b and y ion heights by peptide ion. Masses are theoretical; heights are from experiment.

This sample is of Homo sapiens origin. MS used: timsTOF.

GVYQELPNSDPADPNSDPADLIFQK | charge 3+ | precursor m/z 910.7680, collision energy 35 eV
1459.706 0.12 "y13"
1386.617 0.14 "b13"
1344.679 0.10 "y12"
1287.603 0.23 "y23++"
1271.590 0.11 "b12"
1206.072 0.19 "y22++"
1200.553 0.29 "b11"
1142.042 0.15 "y21++"
1133.584 0.20 "y10"
1103.500 0.31 "b10"
1077.521 0.20 "y20++"
1046.552 0.40 "y9"
1020.979 0.70 "y19++"
988.473 0.10 "b9"
972.453 0.11 "y18++"
931.525 0.65 "y8"
915.431 0.12 "y17++"
901.441 0.21 "b8"
871.915 0.40 "y16++"
834.472 0.22 "y7"
814.402 0.39 "y15++"
787.398 0.24 "b7"
763.435 0.11 "y6"
730.357 0.23 "y13++"
690.346 1.00 "b6"
672.843 0.97 "y12++"
648.408 0.34 "y5"
577.262 0.45 "b5"
567.295 0.16 "y10++"
535.324 0.22 "y4"
523.779 0.17 "y9++"
466.266 0.27 "y8++"
448.219 0.27 "b4"
422.240 0.20 "y3"
320.160 0.27 "b3"
275.171 0.28 "y2"

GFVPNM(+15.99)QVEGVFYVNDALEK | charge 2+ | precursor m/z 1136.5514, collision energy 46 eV
1482.747 0.62 "y13"
1383.679 0.59 "y12"
1254.636 0.44 "y11"
1174.556 0.83 "b11"
1098.547 1.00 "y9"
951.478 0.88 "y8"
889.424 0.56 "b8"
790.355 0.83 "b7"
788.415 0.96 "y7"
689.346 0.62 "y6"
662.297 0.47 "b6"
389.239 0.82 "y3"

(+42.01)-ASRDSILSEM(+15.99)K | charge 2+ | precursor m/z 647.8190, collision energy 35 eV
1181.583 0.37 "y10"
1148.525 0.26 "b10"
1001.490 0.20 "b9"
938.450 0.18 "y8"
785.415 0.59 "b7"
672.331 1.00 "b6"
623.307 0.14 "y5"
510.223 0.73 "y4"

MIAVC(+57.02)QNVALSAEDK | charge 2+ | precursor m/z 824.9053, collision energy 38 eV
1502.698 0.36 "b14"
1404.679 0.52 "y13"
1333.642 0.44 "y12"
1234.573 0.38 "y11"
1100.559 0.35 "b10"
1074.543 0.34 "y10"
987.475 0.38 "b9"
946.484 0.62 "y9"
916.438 0.36 "b8"
832.441 0.25 "y8"
817.370 0.44 "b7"
733.373 0.58 "y7"
703.327 0.93 "b6"
662.336 0.54 "y6"
549.251 1.00 "y5"
462.219 0.80 "y4"
415.237 0.46 "b4"
391.182 0.82 "y3"
316.169 0.88 "b3"
262.140 0.77 "y2"
245.132 0.77 "b2"

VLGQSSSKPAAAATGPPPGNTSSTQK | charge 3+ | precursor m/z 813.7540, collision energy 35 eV
1326.701 0.16 "b15"
1271.623 0.05 "y13"
1269.680 0.07 "b14"
1170.593 0.06 "y25++"
1170.575 0.08 "y12"
1168.632 0.12 "b13"
1114.051 0.14 "y24++"
1113.553 0.19 "y11"
1085.540 0.16 "y23++"
1026.558 0.09 "b11"
1021.511 0.11 "y22++"
1016.501 0.14 "y10"
989.005 0.16 "b22++"
977.995 0.14 "y21++"
955.521 0.09 "b10"
934.479 0.13 "y20++"
919.448 0.13 "y9"
894.966 0.06 "b20++"
826.916 0.09 "y18++"
822.395 0.06 "y8"
787.431 0.09 "b8"
760.907 0.10 "b17++"
712.381 0.18 "b16++"
707.352 0.15 "y15++"
663.854 0.12 "b15++"
659.336 0.11 "b7"
636.315 0.19 "y13++"
635.344 0.17 "b14++"
585.791 0.25 "y12++"
584.820 0.10 "b13++"
572.304 0.05 "b6"
557.280 1.00 "y11++"
550.283 0.17 "y5"
549.301 0.14 "b12++"
508.754 0.11 "y10++"
485.272 0.09 "b5"
460.228 0.09 "y9++"
398.240 0.17 "b4"
275.171 0.08 "y2"

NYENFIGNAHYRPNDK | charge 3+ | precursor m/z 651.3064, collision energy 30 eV
1171.560 0.25 "y10"
919.434 0.78 "y15++"
837.903 0.68 "y14++"
773.381 0.53 "y13++"
716.360 0.35 "y12++"
642.826 0.82 "y11++"
586.284 0.34 "y10++"
500.752 1.00 "y8++"
473.235 0.57 "y4"
407.156 0.26 "b3"

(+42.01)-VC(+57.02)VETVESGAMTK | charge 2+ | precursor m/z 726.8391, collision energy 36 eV
1311.592 0.26 "y12"
1306.565 0.56 "b12"
1151.561 0.36 "y11"
1074.477 0.54 "b10"
1052.493 0.86 "y10"
923.450 0.43 "y9"
822.403 0.39 "y8"
723.334 0.64 "y7"
631.276 0.69 "b5"
594.292 0.68 "y6"
530.228 0.92 "b4"
507.260 0.65 "y5"
401.185 1.00 "b3"
302.117 0.71 "b2"

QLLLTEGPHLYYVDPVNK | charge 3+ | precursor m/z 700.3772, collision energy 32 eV
1401.716 0.23 "y12"
997.499 0.82 "y8"
986.033 0.46 "y17++"
929.491 0.66 "y16++"
872.949 0.69 "y15++"
870.454 0.33 "b15++"
834.436 0.27 "y7"
816.407 0.46 "y14++"
765.883 0.64 "y13++"
714.880 0.33 "b12++"
701.362 0.48 "y12++"
672.851 0.39 "y11++"
671.372 0.26 "y6"
624.325 0.51 "y10++"
572.304 0.56 "y5"
551.816 0.38 "b10++"
468.318 0.84 "b4"
457.277 0.51 "y4"
355.234 1.00 "b3"
261.156 0.63 "y2"
242.150 0.30 "b2"

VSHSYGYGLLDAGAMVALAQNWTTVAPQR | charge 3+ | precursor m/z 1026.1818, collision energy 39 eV
1445.719 1.00 "y27++"
1339.158 0.77 "b26++"
1271.649 0.42 "y11"
1057.047 0.48 "y20++"
1000.505 0.88 "y19++"
878.962 0.80 "y16++"
843.443 0.48 "y15++"

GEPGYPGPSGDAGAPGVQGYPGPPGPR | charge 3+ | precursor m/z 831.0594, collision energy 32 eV
1367.586 0.20 "b16"
1278.659 0.28 "y13"
1213.512 0.40 "b14"
1181.606 0.40 "y12"
1142.475 0.37 "b13"
1085.453 0.27 "b12"
1025.516 0.43 "y10"
994.485 0.86 "y22++"
897.458 0.18 "y9"
840.436 0.40 "y8"
739.381 0.66 "y16++"
677.373 0.83 "y7"
675.352 0.58 "y14++"
658.283 0.55 "b7"
639.833 1.00 "y13++"
601.262 0.46 "b6"
580.320 0.38 "y6"
523.299 0.25 "y5"
513.262 0.45 "y10++"
504.209 0.44 "b5"
420.722 0.85 "y8++"
339.190 0.71 "y7++"
329.193 0.36 "y3"

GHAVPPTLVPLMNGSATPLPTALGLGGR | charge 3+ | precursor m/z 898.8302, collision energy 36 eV
1643.857 0.20 "b17"
1542.810 0.10 "b16"
1481.807 0.45 "y16"
1384.741 0.13 "b14"
1367.764 0.18 "y15"
1327.719 0.14 "b13"
1232.175 0.27 "b26++"
1223.711 0.21 "y13"
1213.676 0.37 "b12"
1203.664 0.25 "b25++"
1165.649 0.27 "y24++"
1152.674 0.33 "y12"
1118.612 0.51 "b23++"
1117.122 0.22 "y23++"
1082.636 0.17 "b11"
1062.070 0.25 "b22++"
1051.626 0.31 "y11"
1026.551 0.29 "b21++"
976.027 0.11 "b20++"
961.530 0.27 "y20++"
954.573 0.38 "y10"
927.501 0.43 "b19++"
911.996 0.48 "y19++"
872.499 0.51 "b9"
870.959 0.25 "b18++"
863.469 0.29 "y18++"
841.489 0.41 "y9"
822.432 0.71 "b17++"
806.927 0.29 "y17++"
773.430 0.21 "b8"
771.909 0.45 "b16++"
744.436 0.36 "y8"
741.407 0.40 "y16++"
736.390 0.37 "b15++"
692.874 0.33 "b14++"
684.386 0.43 "y15++"
664.363 0.63 "b13++"
660.346 0.15 "b7"
655.875 0.44 "y14++"
643.389 0.27 "y7"
607.342 0.21 "b12++"
576.840 0.77 "y12++"
572.352 0.31 "y6"
541.821 0.36 "b11++"
526.317 1.00 "y11++"
485.279 0.48 "b10++"
462.246 0.33 "b5"
459.267 0.47 "y5"
436.753 0.44 "b9++"
421.248 0.35 "y9++"
402.246 0.39 "y4"
387.219 0.62 "b8++"
365.193 0.51 "b4"
289.162 0.55 "y3"
266.125 0.63 "b3"